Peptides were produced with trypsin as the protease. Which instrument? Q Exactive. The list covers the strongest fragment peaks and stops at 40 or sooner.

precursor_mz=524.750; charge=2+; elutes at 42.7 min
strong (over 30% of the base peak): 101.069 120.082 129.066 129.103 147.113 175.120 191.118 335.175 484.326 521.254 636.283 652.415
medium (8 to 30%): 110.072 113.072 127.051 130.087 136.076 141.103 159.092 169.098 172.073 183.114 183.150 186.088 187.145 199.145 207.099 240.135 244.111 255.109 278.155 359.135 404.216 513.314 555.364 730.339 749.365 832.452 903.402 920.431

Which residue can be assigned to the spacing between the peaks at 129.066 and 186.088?
Spacing 57.022 -> glycine (G), residue mass 57.021.

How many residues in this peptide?
The peptide is 10 residues long.

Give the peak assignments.
147.11 y1 +K, 278.16 y2 +M, 335.18 y3 +G, 521.25 y4 +W, 636.28 y5 +D, 749.37 y6 +L, 920.43 y8 +GN, 129.07 b2 +GA, 186.09 b3 +G, 129.10 y1-H2O, 130.09 y1-NH3, 903.40 y8-NH3, 359.14 internal DWG, 159.09 imm. W

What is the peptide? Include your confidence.
1) GAGNLDWGMK, 99%

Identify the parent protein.
Autoinducer 2 aldolase (HMPREF9195_00530, A0AA87NNM2, Treponema medium), residues 29 to 38.

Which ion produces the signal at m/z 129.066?
The peak at m/z 129.066 belongs to b2, i.e. the first 2 residues (GA), charge 1+.

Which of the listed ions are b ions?
b2 and b3.